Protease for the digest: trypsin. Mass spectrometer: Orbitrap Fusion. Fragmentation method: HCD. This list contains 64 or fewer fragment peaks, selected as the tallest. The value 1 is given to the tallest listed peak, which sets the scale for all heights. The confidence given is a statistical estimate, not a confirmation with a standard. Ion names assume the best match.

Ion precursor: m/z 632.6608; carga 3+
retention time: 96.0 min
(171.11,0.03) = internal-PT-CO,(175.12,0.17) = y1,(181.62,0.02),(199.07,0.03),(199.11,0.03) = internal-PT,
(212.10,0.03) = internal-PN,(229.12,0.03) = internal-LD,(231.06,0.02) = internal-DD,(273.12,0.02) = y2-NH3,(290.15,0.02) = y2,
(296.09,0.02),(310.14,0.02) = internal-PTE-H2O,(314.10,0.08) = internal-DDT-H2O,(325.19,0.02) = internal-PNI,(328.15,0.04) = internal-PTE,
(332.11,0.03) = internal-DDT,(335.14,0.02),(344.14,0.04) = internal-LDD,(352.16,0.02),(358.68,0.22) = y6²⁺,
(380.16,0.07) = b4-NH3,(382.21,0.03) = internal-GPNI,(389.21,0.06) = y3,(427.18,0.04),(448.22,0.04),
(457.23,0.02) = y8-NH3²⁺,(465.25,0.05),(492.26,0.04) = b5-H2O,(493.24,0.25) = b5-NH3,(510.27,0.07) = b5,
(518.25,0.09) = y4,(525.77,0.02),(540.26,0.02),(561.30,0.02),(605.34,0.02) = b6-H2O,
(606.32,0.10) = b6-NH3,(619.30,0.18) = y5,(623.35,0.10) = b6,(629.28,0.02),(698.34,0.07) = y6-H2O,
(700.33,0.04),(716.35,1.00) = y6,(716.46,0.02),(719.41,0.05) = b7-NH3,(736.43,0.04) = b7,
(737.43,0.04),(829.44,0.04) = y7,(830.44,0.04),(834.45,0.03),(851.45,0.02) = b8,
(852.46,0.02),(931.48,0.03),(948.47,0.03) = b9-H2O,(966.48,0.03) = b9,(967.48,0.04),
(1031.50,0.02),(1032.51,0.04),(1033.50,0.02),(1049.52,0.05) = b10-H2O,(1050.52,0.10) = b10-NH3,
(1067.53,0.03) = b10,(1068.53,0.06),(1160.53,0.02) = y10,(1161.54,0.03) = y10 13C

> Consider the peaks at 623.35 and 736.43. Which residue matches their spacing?
Peak-to-peak difference 113.08; matches leucine or isoleucine (L/I), residue mass 113.08.

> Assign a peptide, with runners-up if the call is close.
QGPNILLDDTLPTEVDR
Match probability: 0.99

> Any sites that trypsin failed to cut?
Zero.

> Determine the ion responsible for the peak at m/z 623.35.
m/z 623.35, ion b6, the first 6 residues (QGPNIL), charge 1+.

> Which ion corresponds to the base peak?
m/z 716.35: y6, the last 6 residues (PTEVDR), charge 1+.